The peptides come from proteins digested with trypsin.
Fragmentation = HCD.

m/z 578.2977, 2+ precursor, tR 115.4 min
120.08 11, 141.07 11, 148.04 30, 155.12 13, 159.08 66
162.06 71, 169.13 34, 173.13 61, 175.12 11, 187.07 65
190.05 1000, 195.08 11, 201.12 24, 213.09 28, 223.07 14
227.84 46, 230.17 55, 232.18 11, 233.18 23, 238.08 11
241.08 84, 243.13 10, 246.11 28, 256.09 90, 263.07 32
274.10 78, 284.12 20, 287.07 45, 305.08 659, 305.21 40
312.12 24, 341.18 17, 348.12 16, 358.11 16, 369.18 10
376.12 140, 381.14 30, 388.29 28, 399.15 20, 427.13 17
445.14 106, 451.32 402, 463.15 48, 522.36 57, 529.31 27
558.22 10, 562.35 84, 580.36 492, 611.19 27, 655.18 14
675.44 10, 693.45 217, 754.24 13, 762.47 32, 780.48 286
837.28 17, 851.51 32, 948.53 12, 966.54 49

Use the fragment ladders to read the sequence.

The neutral mass is 1154.581 Da for the 2+ precursor at m/z 578.2977.

Series: y; read from: C-terminus; start: water plus a proton (19.018):
y1 451.32: +432.30 = K(+304.21)
y2 580.36: +129.04 = E
y3 693.45: +113.09 = L/I
y4 780.48: +87.03 = S
y5 851.51: +71.03 = A
y6 966.54: +115.03 = D
What is left from the last y ion to MH+: 189.05 = M(+15.99) with the terminal +42.01

Start at 1.007 (a proton) and follow the b series from the N-terminus:
b1 190.05: +189.04 = M(+15.99) with the terminal +42.01
b2 305.08: +115.03 = D
b3 376.12: +71.04 = A
b4 463.15: +87.03 = S
Delta (MH+ - H2O - last b): 674.43 = a gap, left open

The matched sequence, (ac)-M(ox)DASLEK(tmtpro), has a theoretical mass of 1154.581 Da. The masses do not tell L from I, so that choice is not read from the ladders.

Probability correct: 99%
Fragment matches: 190.05 b(1) | 305.08 b(2) | 580.36 y(2) | 451.32 y(1) | 780.48 y(4) | 693.45 y(3) | 376.12 b(3) | 445.14 b(4)-H2O | 256.09 int. DAS-H2O | 241.08 b(2)-CH4SO | 562.35 y(2)-H2O | 274.10 int. DAS | 162.06 a(1) | 159.08 int. AS | 187.07 int. DA | 173.13 int. SL-CO | 966.54 y(6) | 463.15 b(4) | 287.07 b(2)-H2O | 305.21 tag ion | 762.47 y(4)-H2O | 851.51 y(5) | 312.12 b(3)-CH4SO | 201.12 int. SL | 399.15 b(4)-CH4SO | 348.12 a(3) | 358.11 b(3)-H2O | 948.53 y(6)-H2O | 141.07 int. AS-H2O | 675.44 y(3)-H2O | 558.22 b(5)-H2O | 243.13 int. LE